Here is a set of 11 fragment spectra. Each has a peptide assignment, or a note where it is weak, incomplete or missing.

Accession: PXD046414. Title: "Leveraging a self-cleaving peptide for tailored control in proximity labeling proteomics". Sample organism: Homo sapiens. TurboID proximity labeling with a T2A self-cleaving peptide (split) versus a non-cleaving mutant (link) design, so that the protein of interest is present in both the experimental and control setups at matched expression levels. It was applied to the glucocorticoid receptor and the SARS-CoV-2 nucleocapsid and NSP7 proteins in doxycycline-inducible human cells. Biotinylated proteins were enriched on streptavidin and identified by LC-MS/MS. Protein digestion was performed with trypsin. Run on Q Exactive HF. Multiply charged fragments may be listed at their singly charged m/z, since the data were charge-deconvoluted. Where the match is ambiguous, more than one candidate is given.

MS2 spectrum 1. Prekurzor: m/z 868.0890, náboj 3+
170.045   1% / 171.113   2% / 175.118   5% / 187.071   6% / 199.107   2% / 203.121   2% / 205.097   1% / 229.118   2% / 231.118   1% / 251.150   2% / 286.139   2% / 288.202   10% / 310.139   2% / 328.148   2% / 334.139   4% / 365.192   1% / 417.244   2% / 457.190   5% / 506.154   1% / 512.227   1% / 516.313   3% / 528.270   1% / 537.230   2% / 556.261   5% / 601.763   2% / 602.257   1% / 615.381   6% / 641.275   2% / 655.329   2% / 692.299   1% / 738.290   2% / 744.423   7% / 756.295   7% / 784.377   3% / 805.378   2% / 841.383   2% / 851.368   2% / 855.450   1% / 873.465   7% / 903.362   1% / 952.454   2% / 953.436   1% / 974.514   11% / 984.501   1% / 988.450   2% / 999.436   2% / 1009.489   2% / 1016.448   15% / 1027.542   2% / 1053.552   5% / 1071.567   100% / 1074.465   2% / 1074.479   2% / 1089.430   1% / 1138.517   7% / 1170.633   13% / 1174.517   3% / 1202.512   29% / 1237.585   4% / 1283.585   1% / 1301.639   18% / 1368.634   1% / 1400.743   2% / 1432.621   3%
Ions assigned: none
Best match: no confident match

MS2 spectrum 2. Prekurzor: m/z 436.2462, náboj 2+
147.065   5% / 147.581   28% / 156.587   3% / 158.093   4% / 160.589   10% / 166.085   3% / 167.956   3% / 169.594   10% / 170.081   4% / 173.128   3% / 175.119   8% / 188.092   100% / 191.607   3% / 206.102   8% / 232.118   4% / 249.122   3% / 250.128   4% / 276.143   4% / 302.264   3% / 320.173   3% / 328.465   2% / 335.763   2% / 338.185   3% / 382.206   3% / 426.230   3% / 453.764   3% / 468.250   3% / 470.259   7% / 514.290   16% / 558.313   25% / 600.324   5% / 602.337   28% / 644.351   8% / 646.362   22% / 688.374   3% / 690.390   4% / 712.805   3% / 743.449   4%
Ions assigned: none
Best match: not identified

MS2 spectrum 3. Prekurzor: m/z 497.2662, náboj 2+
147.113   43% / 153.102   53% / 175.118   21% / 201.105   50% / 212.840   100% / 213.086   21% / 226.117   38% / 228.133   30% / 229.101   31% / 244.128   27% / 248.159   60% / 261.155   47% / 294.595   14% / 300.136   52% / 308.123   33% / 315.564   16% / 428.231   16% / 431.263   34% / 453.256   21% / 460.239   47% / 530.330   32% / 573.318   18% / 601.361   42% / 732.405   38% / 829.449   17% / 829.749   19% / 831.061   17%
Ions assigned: 147.11 (y1 +K), 248.16 (y2 +T), 460.24 (y4 +PD), 573.32 (y5 +L), 308.12 (b3 +SGY)
Best match: SGYLLPDTK [fairly high, 85%] or YPMAVGLNK at M+1 [very low, 5%]

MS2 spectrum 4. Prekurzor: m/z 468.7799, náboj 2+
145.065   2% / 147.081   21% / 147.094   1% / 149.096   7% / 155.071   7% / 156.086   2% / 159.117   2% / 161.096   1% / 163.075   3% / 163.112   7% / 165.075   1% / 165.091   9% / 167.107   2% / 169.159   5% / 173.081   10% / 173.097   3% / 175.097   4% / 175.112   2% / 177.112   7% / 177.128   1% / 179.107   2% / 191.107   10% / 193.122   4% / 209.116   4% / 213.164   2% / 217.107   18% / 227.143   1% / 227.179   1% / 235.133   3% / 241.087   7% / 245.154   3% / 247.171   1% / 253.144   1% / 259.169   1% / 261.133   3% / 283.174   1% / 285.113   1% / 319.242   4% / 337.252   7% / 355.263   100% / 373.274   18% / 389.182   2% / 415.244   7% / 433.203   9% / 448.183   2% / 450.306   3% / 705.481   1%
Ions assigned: none
Best match: unknown

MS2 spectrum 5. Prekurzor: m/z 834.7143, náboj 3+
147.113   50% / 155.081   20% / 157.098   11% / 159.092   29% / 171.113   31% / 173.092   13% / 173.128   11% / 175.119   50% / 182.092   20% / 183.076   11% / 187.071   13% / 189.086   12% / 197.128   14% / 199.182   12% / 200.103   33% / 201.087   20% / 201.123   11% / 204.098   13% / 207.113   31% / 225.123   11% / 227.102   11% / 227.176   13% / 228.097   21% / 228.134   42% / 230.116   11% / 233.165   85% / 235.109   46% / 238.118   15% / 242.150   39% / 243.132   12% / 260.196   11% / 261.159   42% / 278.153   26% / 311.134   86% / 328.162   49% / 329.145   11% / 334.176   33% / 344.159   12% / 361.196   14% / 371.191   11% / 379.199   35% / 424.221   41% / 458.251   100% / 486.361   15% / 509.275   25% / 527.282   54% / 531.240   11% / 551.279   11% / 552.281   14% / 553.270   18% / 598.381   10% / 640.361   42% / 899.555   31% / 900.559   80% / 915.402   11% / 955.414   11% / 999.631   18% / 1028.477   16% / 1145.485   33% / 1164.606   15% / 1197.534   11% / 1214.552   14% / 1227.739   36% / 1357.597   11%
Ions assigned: none
Best match: no reliable match

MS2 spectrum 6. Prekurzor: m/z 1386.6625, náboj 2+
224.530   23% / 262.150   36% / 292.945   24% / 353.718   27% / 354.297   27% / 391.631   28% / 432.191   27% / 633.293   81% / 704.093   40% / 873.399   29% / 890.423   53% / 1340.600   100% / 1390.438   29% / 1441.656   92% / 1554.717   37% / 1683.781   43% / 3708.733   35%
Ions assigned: 262.15 (y2 +SR), 1340.60 (b11), 1554.72 (b13 +LT)
Best match: FFAFWGQDINNLTTPLEC[+71.0371]GRESR [very low, 25%]

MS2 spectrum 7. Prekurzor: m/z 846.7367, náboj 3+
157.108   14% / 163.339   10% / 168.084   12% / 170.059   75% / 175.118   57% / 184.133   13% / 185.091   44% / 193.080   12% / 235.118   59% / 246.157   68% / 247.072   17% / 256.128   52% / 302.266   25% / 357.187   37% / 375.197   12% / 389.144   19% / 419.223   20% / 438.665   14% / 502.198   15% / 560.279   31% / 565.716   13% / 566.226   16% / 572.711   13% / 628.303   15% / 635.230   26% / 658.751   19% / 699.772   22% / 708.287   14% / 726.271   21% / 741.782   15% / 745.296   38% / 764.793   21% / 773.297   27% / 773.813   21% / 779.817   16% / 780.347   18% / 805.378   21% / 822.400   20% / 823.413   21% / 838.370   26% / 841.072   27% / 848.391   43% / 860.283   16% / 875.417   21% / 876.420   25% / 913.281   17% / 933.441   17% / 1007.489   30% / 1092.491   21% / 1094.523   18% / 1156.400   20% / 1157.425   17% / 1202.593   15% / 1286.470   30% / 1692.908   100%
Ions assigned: none
Best match: not identified

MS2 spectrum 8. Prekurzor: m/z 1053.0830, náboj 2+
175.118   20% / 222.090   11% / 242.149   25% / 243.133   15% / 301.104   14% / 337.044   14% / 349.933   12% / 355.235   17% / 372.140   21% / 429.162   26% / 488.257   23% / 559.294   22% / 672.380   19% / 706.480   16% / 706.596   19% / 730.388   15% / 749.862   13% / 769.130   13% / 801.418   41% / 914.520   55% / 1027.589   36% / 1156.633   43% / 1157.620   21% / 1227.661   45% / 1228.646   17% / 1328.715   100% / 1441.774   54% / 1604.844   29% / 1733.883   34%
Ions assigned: none
Best match: not identified

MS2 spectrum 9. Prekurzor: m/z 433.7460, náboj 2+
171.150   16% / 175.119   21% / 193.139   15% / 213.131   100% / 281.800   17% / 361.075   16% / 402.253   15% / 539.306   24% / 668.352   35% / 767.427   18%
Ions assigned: 175.12 (y1 +R), 402.25 (y3 +NI), 539.31 (y4 +H), 668.35 (y5 +E), 767.43 (y6 +V), 171.15 (a2)
Best match: VVEHNIR [fairly high, 95%]

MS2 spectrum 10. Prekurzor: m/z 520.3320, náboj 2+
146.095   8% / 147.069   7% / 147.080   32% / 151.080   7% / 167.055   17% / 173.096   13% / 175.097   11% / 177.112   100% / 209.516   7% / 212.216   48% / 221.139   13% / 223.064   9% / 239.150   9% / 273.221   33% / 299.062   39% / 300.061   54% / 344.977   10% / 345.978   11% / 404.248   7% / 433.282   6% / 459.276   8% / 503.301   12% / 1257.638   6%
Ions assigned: none
Best match: not identified

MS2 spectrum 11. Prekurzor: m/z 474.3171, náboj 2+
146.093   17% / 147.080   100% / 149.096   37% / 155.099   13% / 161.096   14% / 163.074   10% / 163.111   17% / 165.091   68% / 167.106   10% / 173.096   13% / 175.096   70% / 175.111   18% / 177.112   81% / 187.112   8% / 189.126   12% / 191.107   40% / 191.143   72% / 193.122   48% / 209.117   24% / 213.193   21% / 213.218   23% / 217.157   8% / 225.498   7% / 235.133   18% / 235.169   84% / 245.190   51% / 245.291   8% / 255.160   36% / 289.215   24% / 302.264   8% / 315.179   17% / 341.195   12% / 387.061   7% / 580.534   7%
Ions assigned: none
Best match: unassigned